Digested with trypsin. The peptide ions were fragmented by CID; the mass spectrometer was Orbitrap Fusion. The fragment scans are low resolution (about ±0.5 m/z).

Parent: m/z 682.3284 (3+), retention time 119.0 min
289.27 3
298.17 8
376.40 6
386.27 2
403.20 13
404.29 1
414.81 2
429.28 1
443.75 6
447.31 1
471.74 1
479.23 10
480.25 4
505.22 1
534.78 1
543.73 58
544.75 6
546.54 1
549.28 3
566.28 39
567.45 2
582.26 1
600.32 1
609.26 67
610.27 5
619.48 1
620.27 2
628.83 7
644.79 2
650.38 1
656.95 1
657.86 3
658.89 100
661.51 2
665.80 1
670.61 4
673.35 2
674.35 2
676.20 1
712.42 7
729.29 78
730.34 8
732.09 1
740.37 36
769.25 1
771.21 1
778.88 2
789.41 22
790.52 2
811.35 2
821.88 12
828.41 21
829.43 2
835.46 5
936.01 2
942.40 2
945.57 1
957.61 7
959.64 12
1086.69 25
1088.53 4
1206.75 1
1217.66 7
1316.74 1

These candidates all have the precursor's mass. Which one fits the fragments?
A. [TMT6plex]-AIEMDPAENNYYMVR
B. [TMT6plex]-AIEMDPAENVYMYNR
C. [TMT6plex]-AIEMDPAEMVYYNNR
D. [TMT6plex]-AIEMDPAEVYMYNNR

C, [TMT6plex]-AIEMDPAEMVYYNNR. Per candidate, the matched b and y ions number 10 for A, 11 for B, 17 for C and 13 for D.

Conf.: secure, 99%
Peak assignments: y2 at 289.27, y3 at 403.20, y3+i at 404.29, y6^2 at 414.81, b6^2 at 443.75, b7^2 at 479.23, b8^2 at 543.73, y4-NH3 at 549.28, y4 at 566.28, y4+i at 567.45, b9^2 at 609.26, y10^2 at 628.83, b10^2 at 658.89, b4 at 674.35, y5-NH3 at 712.42, y5 at 729.29, y5+i at 730.34, b11^2 at 740.37, b5 at 789.41, b5+i at 790.52, y6-NH3 at 811.35, b12^2 at 821.88, y6 at 828.41, y6+i at 829.43, b7 at 957.61, y7 at 959.64, b8 at 1086.69, y8 at 1088.53, b9 at 1217.66